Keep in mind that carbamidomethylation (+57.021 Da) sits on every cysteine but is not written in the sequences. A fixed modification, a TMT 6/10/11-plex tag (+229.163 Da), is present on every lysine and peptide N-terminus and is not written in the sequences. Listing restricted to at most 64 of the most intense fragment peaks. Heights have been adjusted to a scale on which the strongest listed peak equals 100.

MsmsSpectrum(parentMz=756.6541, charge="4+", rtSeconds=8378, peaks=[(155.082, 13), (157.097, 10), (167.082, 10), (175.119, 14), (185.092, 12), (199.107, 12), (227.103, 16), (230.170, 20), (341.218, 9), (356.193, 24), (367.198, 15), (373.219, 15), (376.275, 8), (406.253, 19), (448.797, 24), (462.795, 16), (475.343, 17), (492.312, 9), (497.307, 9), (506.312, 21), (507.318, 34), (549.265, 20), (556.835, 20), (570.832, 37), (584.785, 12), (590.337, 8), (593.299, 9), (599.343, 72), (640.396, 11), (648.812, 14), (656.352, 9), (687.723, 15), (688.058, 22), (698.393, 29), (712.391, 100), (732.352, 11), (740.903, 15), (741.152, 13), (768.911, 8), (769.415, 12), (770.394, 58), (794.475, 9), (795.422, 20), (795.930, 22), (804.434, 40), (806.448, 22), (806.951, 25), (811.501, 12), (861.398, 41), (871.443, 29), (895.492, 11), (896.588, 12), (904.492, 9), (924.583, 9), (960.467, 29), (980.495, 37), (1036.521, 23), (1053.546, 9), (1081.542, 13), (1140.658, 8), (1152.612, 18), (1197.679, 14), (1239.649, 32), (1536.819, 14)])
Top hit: RLTGPGLSEGPEPSISVM(ox)VTGGPWPTR
P(correct): 0.99
Runners-up: -
Mods: oxidation on M18
Calculated monoisotopic mass: 3022.5749 Da
Precursor mass error: +4.1 ppm
Backbone bonds with an ion: 13 of 26
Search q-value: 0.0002
From protein: Marginal zone B- and B1-cell-specific protein (MZB1, Q8WU39)
Position in protein: 112-138
Taxon: Homo sapiens
Peak assignments: 155.082 is internal-GP, 157.097 is internal-PS-CO, 167.082 is internal-PS-H2O, 175.119 is y1, 185.092 is internal-PS, 199.107 is internal-PT, 227.103 is internal-PE, 230.170 is intact tag, 356.193 is y3-NH3, 373.219 is y3, 406.253 is b6²⁺, 462.795 is b7²⁺, 497.307 is b8-H2O²⁺, 506.312 is b8²⁺, 570.832 is b9²⁺, 590.337 is b10-H2O²⁺, 599.343 is b10²⁺, 640.396 is b4-NH3, 656.352 is y5, 712.391 is b12²⁺, 770.394 is y7, 794.475 is b6-NH3, 795.422 is b14-H2O²⁺, 795.930 is b14-H2O²⁺ isotope, 804.434 is b14²⁺, 811.501 is b6, 871.443 is y8, 895.492 is b16-H2O²⁺, 896.588 is a7, 904.492 is b16²⁺, 924.583 is b7, 1053.546 is y10-CH4SO, 1140.658 is b9, 1152.612 is y11-CH4SO, 1197.679 is b10, 1239.649 is y12-CH4SO, 1536.819 is y15-CH4SO

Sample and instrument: The sample under study is from Homo sapiens. Sample details: material: lung tissue; clinical group: never-smoker lung adenocarcinoma without EGFR or ALK alteration; extract: tryptic peptides, high-pH reversed-phase fraction, global proteome; fraction: 4. Proteins were cut into peptides with trypsin. Peptides were fragmented with HCD and the spectra were recorded on Q Exactive.